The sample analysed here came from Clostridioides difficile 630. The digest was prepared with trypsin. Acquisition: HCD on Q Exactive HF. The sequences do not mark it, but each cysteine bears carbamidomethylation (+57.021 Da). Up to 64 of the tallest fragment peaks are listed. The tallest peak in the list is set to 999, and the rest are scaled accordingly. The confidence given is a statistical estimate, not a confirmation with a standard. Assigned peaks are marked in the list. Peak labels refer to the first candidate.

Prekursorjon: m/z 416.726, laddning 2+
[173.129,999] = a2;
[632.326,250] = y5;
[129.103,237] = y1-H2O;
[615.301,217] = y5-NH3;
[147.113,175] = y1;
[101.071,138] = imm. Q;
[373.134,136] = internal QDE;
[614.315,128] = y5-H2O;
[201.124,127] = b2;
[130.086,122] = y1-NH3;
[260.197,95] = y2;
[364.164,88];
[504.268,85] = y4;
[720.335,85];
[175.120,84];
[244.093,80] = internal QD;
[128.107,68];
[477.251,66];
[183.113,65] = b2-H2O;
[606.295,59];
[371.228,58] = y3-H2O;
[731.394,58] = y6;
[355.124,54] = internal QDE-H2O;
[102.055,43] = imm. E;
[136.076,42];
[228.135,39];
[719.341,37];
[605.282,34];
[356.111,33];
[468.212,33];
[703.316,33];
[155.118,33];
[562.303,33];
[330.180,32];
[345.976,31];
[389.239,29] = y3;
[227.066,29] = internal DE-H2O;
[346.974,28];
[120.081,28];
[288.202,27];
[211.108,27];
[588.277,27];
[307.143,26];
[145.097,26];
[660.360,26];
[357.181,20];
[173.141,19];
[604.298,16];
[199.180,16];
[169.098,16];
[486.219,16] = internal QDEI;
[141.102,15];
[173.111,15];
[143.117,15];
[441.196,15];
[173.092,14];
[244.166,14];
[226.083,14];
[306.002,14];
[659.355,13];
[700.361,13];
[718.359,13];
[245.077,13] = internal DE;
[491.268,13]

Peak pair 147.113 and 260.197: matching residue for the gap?
The distance between the peaks is 113.084, which fits the residue mass of leucine or isoleucine (L/I), 113.084.

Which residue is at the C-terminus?
Lysine [K].

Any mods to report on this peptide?
Nope.

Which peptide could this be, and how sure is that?
TVQDEIK
Confidence: confident
Probable second peptide in the scan: LNELGCK, charge 2, m/z 417.21; its peaks: b2 228.135, y2 307.143, y3 364.164, y4 477.251, y5 606.295, y6 720.335